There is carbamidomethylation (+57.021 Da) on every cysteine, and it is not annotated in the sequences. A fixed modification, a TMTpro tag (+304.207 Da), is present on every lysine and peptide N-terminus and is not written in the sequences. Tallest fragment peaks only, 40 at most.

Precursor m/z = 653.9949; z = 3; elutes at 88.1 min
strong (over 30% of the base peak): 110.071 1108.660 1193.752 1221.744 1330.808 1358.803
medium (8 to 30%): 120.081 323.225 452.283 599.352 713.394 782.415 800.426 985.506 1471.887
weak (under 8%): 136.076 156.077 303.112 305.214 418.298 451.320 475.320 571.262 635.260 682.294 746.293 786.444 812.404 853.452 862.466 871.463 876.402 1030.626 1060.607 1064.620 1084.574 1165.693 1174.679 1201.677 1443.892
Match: FFNSANVLQGFQM[Oxidation]H - near certain, 99%
Precursor error: -0.2 ppm
Explained intensity: 39%
Bond coverage: 10 of 13
Protein's organism: Rattus norvegicus
Measured neutral mass: 1958.963 Da
Specificity: one end was not made by the enzyme
Ions assigned: 110.07 -> H immonium, 120.08 -> F immonium, 156.08 -> y1, 303.11 -> y2, 305.21 -> cleaved tag, 452.28 -> b1, 571.26 -> y5-CH4SO, 599.35 -> b2, 635.26 -> y5, 713.39 -> b3, 746.29 -> y6-NH3, 782.42 -> b4-H2O, 800.43 -> b4, 812.40 -> y7-CH4SO, 853.45 -> b5-H2O, 871.46 -> b5, 876.40 -> y7, 985.51 -> b6, 1084.57 -> b7

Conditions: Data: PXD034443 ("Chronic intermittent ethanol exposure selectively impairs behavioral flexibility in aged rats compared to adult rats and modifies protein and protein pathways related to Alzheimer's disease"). The biological source of the sample is Rattus norvegicus. Experimental condition: material: hippocampus; time: aged (70 weeks old at start); tmt mix: ethanol gavage and water gavage rats; fraction: 18. Digestion of the proteins employed trypsin. Which instrument? Q Exactive HF.